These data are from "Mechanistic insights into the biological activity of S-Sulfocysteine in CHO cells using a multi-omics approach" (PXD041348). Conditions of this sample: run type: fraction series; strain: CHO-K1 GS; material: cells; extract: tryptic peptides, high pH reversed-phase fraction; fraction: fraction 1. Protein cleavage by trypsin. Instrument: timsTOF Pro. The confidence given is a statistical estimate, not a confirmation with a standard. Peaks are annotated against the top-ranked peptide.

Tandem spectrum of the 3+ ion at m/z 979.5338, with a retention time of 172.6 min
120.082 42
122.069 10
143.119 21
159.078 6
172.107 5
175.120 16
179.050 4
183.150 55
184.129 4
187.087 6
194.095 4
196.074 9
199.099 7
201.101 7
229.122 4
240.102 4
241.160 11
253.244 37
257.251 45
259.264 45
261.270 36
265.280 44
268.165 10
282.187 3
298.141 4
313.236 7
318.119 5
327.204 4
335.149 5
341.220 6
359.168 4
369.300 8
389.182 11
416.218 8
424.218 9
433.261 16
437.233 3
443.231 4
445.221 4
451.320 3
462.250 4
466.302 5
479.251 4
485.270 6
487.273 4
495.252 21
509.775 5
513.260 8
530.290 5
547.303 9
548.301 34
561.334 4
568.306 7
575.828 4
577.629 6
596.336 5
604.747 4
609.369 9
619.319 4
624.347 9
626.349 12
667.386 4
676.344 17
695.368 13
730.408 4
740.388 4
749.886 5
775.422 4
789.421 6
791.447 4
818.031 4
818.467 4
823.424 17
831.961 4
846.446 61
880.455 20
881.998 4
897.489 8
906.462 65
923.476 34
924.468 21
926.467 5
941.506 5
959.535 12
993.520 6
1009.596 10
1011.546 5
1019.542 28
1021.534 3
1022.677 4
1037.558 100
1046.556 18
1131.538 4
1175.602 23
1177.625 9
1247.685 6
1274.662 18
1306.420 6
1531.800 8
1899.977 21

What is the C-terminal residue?
That is arginine (R).

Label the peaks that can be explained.
immonium F = 120.082, y1 = 175.120, int. PIG = 268.165, y2-NH3 = 318.119, y2 = 335.149, b3-H2O = 530.290, y4 = 547.303, b3 = 548.301, y5 = 676.344, b4 = 695.368, y6 = 789.421, b5 = 823.424, y7 = 846.446, b6-H2O = 906.462, b6 = 924.468, y8-H2O = 941.506, y8 = 959.535, b7-H2O = 1019.542, b7 = 1037.558, y9 = 1046.556, y10 = 1175.602, b9 = 1247.685, y11 = 1274.662, b13-H2O = 1531.800

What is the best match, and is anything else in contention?
(tmtpro)-GADFQTLPIGSSAIVESLGLELVC(cam)R [firm, 99%]

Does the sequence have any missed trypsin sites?
It has none.

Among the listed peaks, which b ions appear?
b3, b4, b5, b6, b7 and b9.

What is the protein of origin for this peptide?
Thrombomodulin (Thbd, A0A8C2LUW1), residues 201 to 225.

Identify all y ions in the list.
y1, y2, y4, y5, y6, y7, y8, y9, y10 and y11.